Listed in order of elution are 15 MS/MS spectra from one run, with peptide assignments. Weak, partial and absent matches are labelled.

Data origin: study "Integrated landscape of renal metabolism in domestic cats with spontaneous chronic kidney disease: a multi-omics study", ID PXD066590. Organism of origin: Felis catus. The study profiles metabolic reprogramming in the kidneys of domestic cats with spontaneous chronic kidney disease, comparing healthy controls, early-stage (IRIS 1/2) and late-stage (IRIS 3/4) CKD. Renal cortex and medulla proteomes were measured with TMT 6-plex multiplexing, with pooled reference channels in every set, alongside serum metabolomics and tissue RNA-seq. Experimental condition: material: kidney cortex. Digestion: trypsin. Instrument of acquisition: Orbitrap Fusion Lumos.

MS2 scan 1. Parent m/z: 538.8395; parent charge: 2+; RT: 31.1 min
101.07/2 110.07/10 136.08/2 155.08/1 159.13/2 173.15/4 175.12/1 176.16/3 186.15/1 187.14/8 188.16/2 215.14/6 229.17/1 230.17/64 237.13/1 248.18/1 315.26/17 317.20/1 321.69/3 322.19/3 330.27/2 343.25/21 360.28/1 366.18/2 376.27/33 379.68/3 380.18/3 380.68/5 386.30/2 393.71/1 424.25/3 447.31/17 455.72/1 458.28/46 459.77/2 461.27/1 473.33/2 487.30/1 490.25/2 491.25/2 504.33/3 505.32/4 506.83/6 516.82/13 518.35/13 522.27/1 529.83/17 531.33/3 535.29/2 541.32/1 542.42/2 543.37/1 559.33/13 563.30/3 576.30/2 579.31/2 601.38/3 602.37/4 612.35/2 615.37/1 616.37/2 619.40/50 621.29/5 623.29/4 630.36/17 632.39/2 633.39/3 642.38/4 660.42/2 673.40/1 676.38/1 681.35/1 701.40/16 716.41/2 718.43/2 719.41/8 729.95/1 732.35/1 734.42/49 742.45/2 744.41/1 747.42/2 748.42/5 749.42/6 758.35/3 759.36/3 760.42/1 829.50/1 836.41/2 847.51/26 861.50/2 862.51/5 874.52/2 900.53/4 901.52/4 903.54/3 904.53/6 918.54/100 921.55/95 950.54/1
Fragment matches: no ion series assigned
Proposed sequence: unidentified

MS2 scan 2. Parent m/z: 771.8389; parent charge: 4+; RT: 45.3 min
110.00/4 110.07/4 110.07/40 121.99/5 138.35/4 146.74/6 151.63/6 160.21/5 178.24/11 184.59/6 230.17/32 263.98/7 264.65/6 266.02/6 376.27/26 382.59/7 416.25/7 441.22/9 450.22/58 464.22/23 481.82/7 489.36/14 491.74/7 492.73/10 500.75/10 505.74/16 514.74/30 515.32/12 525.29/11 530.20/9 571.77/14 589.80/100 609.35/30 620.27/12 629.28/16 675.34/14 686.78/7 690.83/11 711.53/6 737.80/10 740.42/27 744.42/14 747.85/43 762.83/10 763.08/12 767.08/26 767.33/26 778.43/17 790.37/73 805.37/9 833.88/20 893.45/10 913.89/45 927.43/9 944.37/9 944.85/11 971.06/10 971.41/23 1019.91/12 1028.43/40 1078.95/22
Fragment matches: no ion series assigned
Proposed sequence: unidentified

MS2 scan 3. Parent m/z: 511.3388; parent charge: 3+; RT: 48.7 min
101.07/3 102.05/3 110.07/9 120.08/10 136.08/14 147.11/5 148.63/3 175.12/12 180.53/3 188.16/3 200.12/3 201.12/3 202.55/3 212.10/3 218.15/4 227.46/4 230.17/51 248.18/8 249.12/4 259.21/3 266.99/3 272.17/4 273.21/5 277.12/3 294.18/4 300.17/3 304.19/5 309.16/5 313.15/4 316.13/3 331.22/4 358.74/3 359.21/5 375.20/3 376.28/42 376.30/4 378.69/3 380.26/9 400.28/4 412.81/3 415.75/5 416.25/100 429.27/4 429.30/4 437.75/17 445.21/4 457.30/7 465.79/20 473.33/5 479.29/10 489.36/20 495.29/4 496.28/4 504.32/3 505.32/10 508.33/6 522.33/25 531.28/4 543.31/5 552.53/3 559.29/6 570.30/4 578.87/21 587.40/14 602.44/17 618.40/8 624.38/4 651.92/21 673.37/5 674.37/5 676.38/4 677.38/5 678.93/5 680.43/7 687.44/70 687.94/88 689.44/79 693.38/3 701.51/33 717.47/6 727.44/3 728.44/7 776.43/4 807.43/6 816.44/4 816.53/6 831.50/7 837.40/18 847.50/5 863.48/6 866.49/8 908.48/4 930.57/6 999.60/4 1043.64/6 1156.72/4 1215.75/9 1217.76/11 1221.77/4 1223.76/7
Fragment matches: 376.28 y(1)+ +K[TMT6plex], 489.36 y(2)+ +I, 602.44 y(3)+ +L, 701.51 y(4)+ +V, 816.53 y(5)+ +D, 587.40 y(6)++ +K[TMT6plex], 359.21 b(1)+ +[TMT6plex]-E, 358.74 b(2)++ +K[TMT6plex], 831.50 b(3)+ +D, 416.25 b(3)++, 930.57 b(4)+ +V, 465.79 b(4)++, 1043.64 b(5)+ +L, 522.33 b(5)++, 1156.72 b(6)+ +I, 578.87 b(6)++, 331.22 a(1)+, 102.05 immonium E, 230.17 tag ion
Proposed sequence: [TMT6plex]-EK[TMT6plex]DVLIK[TMT6plex], 99%

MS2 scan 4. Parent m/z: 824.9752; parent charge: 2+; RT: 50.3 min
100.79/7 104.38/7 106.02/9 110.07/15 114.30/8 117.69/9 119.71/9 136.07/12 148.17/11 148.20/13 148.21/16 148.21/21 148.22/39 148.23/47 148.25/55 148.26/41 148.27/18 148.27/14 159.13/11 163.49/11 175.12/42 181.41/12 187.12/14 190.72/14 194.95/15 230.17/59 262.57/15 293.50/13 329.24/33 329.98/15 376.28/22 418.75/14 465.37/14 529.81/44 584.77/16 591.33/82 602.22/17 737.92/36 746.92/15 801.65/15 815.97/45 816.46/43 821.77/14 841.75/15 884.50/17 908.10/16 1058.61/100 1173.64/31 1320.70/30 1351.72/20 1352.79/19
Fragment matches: no ion series assigned
Proposed sequence: none found

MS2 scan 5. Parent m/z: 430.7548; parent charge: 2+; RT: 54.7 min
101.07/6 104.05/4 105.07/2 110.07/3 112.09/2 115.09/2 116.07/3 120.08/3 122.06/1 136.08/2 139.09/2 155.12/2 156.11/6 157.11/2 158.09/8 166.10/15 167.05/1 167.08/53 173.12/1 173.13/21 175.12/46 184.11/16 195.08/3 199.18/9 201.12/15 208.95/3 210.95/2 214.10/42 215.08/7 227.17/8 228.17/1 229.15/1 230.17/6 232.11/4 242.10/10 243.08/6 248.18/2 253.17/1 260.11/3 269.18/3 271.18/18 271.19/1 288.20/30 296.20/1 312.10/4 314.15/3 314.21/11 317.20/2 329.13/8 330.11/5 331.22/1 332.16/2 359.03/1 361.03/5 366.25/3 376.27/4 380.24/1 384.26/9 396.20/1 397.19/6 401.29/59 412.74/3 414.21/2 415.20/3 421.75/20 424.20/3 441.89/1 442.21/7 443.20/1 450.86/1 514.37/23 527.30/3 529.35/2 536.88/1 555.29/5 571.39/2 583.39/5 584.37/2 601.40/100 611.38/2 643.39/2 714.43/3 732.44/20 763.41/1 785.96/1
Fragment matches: no ion series assigned
Proposed sequence: unassigned

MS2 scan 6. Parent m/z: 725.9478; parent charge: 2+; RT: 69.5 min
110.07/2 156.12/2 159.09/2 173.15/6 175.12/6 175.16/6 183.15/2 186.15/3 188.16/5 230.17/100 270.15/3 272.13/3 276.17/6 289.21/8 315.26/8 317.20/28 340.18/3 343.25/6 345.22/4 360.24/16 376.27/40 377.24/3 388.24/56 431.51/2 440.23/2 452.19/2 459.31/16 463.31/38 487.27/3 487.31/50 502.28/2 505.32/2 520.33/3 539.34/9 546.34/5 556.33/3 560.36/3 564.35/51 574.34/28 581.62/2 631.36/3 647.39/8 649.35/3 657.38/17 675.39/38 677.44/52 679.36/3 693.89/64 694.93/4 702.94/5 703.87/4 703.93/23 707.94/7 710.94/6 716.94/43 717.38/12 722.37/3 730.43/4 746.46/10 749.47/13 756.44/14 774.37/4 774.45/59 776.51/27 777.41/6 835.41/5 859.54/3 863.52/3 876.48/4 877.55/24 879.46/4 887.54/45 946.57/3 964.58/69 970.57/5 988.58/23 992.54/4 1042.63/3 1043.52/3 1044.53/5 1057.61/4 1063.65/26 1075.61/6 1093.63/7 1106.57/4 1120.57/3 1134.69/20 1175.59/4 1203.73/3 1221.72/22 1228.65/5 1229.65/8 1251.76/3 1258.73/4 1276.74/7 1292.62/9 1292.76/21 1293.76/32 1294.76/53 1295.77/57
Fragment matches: 376.27 y(1)+ +K[TMT6plex], 463.31 y(2)+ +S, 564.35 y(3)+ +T, 677.44 y(4)+ +L, 964.58 y(6)+ +RM, 774.45 b(4)+, 887.54 b(5)+ +L, 988.58 b(6)+ +T, 1075.61 b(7)+ +S, 546.34 y(3)-H2O+, 946.57 y(6)-H2O+, 756.44 b(4)-H2O+, 970.57 b(6)-H2O+, 1057.61 b(7)-H2O+, 859.54 a(5)+, 716.94 parent-H2O++, 502.28 internal RMLT, 230.17 tag ion
Proposed sequence: [TMT6plex]-TRRMLTSK[TMT6plex], 45%

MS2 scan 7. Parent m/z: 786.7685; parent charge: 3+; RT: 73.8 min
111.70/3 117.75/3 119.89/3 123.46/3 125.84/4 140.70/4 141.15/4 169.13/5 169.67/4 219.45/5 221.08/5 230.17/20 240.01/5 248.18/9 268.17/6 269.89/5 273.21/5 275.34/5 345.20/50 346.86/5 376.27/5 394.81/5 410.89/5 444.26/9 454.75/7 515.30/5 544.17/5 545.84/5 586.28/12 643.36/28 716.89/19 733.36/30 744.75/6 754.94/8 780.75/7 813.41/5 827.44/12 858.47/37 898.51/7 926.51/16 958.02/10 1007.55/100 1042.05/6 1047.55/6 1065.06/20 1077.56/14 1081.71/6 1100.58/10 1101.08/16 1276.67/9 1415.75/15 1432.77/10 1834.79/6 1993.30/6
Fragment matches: no ion series assigned
Proposed sequence: no reliable match

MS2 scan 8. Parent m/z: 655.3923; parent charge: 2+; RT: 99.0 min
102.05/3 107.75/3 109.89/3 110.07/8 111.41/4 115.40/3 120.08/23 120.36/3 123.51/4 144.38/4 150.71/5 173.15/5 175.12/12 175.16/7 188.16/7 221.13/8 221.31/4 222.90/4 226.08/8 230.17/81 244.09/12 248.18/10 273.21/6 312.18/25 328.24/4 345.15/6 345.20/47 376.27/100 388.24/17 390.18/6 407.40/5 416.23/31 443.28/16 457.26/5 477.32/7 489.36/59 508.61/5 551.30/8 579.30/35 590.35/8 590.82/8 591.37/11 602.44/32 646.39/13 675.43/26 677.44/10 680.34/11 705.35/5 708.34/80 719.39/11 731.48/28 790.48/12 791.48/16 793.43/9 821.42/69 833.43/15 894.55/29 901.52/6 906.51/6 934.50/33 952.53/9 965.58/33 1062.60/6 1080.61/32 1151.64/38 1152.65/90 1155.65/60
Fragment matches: 376.27 y(1)+ +K[TMT6plex], 489.36 y(2)+ +L, 602.44 y(3)+ +L, 731.48 y(4)+ +E, 894.55 y(5)+ +Y, 965.58 y(6)+ +A, 345.20 b(1)+ +[TMT6plex]-D, 416.23 b(2)+ +A, 579.30 b(3)+ +Y, 708.34 b(4)+ +E, 821.42 b(5)+ +L, 934.50 b(6)+ +L, 388.24 a(2)+, 551.30 a(3)+, 793.43 a(5)+, 906.51 a(6)+, 646.39 parent-H2O++, 102.05 immonium E, 230.17 tag ion
Proposed sequence: [TMT6plex]-DAYELLK[TMT6plex], 99%

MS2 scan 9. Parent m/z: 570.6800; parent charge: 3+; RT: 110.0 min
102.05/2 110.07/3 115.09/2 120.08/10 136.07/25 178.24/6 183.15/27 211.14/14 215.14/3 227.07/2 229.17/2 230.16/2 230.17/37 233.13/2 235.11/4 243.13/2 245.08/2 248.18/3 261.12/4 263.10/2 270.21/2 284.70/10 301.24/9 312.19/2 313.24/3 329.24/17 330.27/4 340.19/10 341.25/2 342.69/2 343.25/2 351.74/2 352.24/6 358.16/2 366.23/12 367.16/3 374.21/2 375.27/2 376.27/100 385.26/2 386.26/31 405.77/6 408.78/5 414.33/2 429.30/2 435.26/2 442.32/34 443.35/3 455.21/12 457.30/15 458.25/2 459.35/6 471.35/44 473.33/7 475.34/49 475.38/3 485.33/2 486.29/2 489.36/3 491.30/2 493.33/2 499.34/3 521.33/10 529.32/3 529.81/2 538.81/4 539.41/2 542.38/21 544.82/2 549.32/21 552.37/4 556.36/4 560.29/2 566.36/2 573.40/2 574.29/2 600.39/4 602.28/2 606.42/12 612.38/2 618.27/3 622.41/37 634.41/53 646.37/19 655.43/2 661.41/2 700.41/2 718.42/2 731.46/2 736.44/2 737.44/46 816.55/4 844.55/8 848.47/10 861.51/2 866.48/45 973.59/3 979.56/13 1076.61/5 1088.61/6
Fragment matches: no ion series assigned
Proposed sequence: unidentified

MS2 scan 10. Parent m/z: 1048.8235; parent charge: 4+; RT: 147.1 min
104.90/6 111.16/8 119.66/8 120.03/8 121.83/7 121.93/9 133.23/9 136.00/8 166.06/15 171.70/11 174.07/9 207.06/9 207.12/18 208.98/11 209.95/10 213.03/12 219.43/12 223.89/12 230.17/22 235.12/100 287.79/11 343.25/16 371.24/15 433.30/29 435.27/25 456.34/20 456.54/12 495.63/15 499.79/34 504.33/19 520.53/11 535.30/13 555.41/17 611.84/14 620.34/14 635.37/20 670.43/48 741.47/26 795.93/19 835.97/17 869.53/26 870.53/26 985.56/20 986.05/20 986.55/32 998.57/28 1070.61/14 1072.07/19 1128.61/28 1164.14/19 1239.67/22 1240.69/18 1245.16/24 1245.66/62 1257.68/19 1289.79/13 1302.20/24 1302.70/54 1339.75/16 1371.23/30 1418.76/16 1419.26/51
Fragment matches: 433.30 y(2)+ +GK[TMT6plex], 504.33 y(3)+ +A, 635.37 y(4)+ +M, 835.97 y(14)++, 1245.16 y(22)++, 1418.76 y(25)++ +PHI, 343.25 b(1)+ +[TMT6plex]-I, 456.34 b(2)+ +L, 555.41 b(3)+ +V, 670.43 b(4)+ +D, 741.47 b(5)+ +A, 869.53 b(6)+ +Q, 998.57 b(7)+ +E, 1257.68 b(10)+ +ATS, 795.93 b(13)++ +VPH, 1239.67 b(10)-H2O+, 230.17 tag ion, 870.53 b(6)+ isotope, 1245.66 y(22)++ isotope, 1419.26 y(25)++ isotope
Proposed sequence: [TMT6plex]-ILVDAQEATSVPHIYAIGDVAEGRPELTPTAIMAGK[TMT6plex], 90%

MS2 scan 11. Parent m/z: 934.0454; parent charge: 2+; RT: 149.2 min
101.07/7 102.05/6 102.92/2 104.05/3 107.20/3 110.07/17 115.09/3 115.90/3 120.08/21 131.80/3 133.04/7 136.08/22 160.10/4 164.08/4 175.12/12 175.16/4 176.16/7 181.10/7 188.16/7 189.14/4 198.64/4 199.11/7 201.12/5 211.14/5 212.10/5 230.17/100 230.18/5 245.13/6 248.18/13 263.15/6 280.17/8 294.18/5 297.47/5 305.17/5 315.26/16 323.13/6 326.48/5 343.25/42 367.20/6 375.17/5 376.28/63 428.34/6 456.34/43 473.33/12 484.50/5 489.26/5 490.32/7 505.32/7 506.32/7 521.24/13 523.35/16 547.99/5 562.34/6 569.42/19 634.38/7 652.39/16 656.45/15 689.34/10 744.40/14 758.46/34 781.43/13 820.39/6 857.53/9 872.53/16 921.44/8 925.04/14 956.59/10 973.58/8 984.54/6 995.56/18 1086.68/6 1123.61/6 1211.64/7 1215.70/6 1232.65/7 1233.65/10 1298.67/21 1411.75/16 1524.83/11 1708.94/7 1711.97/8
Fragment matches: 376.28 y(1)+ +K[TMT6plex], 523.35 y(2)+ +F, 652.39 y(3)+ +E, 781.43 y(4)+ +E, 995.56 y(6)+ +TL, 1211.64 y(8)+ +TD, 1298.67 y(9)+ +S, 1411.75 y(10)+ +L, 1524.83 y(11)+ +I, 343.25 b(1)+ +[TMT6plex]-L, 456.34 b(2)+ +I, 569.42 b(3)+ +L, 656.45 b(4)+ +S, 872.53 b(6)+ +TD, 973.58 b(7)+ +T, 1215.70 b(9)+ +LE, 506.32 y(2)-NH3+, 634.38 y(3)-H2O+, 315.26 a(1)+, 428.34 a(2)+, 925.04 parent-H2O++, 201.12 internal LS, 102.05 immonium E, 120.08 immonium F, 230.17 tag ion
Proposed sequence: [TMT6plex]-LILSTDTLEEFK[TMT6plex], 99%

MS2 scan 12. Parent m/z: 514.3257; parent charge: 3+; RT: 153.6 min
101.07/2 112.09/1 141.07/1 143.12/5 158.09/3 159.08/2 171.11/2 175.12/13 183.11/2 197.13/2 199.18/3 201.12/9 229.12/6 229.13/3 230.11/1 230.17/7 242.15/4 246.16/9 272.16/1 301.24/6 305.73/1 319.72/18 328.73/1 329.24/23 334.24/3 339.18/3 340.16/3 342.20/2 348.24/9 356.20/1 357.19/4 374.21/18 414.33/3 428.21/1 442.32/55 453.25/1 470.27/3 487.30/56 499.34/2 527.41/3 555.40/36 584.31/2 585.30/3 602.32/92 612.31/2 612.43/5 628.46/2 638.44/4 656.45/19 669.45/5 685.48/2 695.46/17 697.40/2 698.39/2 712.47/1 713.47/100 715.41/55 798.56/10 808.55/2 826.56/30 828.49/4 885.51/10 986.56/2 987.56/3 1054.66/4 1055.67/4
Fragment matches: 175.12 y(1)+ +R, 246.16 y(2)+ +A, 374.21 y(3)+ +Q, 487.30 y(4)+ +L, 602.32 y(5)+ +D, 715.41 y(6)+ +L, 828.49 y(7)+ +L, 885.51 y(8)+ +G, 986.56 y(9)+ +T, 329.24 b(1)+ +[TMT6plex]-V, 442.32 b(2)+ +L, 555.40 b(3)+ +L, 656.45 b(4)+ +T, 713.47 b(5)+ +G, 826.56 b(6)+ +L, 1054.66 b(8)+ +LD, 158.09 y(1)-NH3+, 229.13 y(2)-NH3+, 356.20 y(3)-H2O+, 357.19 y(3)-NH3+, 470.27 y(4)-NH3+, 584.31 y(5)-H2O+, 585.30 y(5)-NH3+, 697.40 y(6)-H2O+, 698.39 y(6)-NH3+, 638.44 b(4)-H2O+, 695.46 b(5)-H2O+, 808.55 b(6)-H2O+, 301.24 a(1)+, 414.33 a(2)+, 527.41 a(3)+, 628.46 a(4)+, 685.48 a(5)+, 798.56 a(6)+, 141.07 internal TG-H2O, 143.12 internal GL-CO, 159.08 internal TG, 171.11 internal GL, 201.12 internal LD-CO, 229.12 internal LD, 242.15 internal LQ, 272.16 internal LTG, 342.20 internal LLD, 428.21 internal DLQA, 101.07 immonium Q, 112.09 immonium R-NH3, 230.17 tag ion, 1055.67 b(8)+ isotope
Proposed sequence: [TMT6plex]-VLLTGLLDLQAR, 99%

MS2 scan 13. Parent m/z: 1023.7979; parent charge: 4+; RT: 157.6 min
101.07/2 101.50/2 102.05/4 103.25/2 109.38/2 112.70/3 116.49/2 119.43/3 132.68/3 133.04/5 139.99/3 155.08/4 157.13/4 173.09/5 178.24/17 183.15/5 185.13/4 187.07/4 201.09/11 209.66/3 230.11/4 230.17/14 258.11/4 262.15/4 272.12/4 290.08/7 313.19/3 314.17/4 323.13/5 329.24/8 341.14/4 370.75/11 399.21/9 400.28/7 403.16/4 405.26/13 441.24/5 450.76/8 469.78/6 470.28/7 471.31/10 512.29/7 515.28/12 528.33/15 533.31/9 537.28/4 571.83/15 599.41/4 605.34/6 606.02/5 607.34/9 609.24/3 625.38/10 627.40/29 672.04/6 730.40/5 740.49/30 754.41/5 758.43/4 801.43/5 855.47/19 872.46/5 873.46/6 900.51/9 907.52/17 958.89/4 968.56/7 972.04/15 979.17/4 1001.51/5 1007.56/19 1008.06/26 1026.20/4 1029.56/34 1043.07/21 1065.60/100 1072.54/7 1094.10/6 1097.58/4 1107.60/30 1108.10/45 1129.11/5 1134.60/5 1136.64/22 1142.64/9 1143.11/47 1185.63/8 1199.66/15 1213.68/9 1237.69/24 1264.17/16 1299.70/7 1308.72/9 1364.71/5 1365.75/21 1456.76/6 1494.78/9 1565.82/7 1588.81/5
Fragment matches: 262.15 y(2)+ +SR, 399.21 y(3)+ +H, 512.29 y(4)+ +L, 625.38 y(5)+ +L, 313.19 y(5)++, 855.47 y(7)+ +TE, 968.56 y(8)+ +L, 1065.60 y(9)+ +P, 533.31 y(9)++, 1136.64 y(10)+ +A, 1237.69 y(11)+ +T, 1308.72 y(12)+ +A, 1365.75 y(13)+ +G, 1494.78 y(14)+ +E, 1565.82 y(15)+ +A, 329.24 b(1)+ +[TMT6plex]-V, 400.28 b(2)+ +A, 471.31 b(3)+ +A, 528.33 b(4)+ +G, 627.40 b(5)+ +V, 740.49 b(6)+ +L, 900.51 b(7)+ +C[Carbamidomethyl], 1029.56 b(8)+ +E, 1142.64 b(9)+ +L, 1213.68 b(10)+ +A, 1456.76 b(12)+ +QD, 907.52 b(13)++ +K[TMT6plex], 972.04 b(14)++ +E, 1007.56 b(15)++ +A, 1043.07 b(16)++ +A, 1107.60 b(17)++ +E, 1143.11 b(18)++ +A, 1199.66 b(19)++ +I, 1264.17 b(20)++ +E, 1299.70 b(21)++ +A, 1134.60 b(18)-NH3++, 599.41 a(5)+, 155.08 internal AT-H2O, 157.13 internal LA-CO, 173.09 internal AT, 185.13 internal LA, 187.07 internal EG, 201.09 internal EA, 230.11 internal GAT, 258.11 internal AEG, 272.12 internal EAA, 290.08 internal C[Carbamidomethyl]E, 314.17 internal ELA, 403.16 internal LC[Carbamidomethyl]E, 441.24 internal PLTE, 730.40 internal QDK[TMT6plex]E, 101.07 immonium Q, 102.05 immonium E, 133.04 immonium C(cam), 230.17 tag ion, 1008.06 b(15)++ isotope, 1108.10 b(17)++ isotope
Proposed sequence: [TMT6plex]-VAAGVLC[Carbamidomethyl]ELAQDK[TMT6plex]EAAEAIEAEGATAPLTELLHSR, 99%

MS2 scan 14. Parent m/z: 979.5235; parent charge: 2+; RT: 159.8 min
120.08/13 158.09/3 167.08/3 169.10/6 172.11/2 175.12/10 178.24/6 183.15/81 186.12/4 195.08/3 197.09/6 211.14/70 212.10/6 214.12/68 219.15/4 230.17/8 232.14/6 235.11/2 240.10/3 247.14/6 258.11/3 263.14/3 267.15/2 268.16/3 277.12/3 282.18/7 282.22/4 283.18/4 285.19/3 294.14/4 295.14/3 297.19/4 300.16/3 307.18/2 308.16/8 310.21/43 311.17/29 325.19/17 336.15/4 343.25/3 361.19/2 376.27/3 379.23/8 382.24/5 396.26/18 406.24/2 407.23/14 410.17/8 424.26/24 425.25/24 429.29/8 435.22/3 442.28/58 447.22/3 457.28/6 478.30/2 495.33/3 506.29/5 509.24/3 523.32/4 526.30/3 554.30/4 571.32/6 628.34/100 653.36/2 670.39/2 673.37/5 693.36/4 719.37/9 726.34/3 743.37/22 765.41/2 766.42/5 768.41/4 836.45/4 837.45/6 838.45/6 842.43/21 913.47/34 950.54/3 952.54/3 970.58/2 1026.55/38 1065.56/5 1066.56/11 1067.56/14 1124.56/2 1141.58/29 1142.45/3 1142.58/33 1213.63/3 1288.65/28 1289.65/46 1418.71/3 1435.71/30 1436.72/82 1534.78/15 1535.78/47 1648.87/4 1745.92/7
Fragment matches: no ion series assigned
Proposed sequence: unassigned

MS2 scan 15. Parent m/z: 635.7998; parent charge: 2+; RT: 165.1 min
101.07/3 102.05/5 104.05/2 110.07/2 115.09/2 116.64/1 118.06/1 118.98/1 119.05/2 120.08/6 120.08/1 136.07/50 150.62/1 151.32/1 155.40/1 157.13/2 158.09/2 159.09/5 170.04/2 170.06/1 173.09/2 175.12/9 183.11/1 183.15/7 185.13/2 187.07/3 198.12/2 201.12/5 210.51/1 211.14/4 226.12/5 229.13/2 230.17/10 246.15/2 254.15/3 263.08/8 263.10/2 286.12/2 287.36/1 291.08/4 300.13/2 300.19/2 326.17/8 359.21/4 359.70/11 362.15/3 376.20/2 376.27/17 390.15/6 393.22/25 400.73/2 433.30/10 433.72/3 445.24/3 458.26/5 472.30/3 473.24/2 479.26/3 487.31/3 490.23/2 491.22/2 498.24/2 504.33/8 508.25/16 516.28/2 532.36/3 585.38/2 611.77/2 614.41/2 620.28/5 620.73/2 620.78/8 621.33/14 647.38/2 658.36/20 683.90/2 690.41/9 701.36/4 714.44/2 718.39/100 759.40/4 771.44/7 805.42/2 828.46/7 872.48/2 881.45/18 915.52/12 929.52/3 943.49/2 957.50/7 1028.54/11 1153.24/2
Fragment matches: no ion series assigned
Proposed sequence: no confident match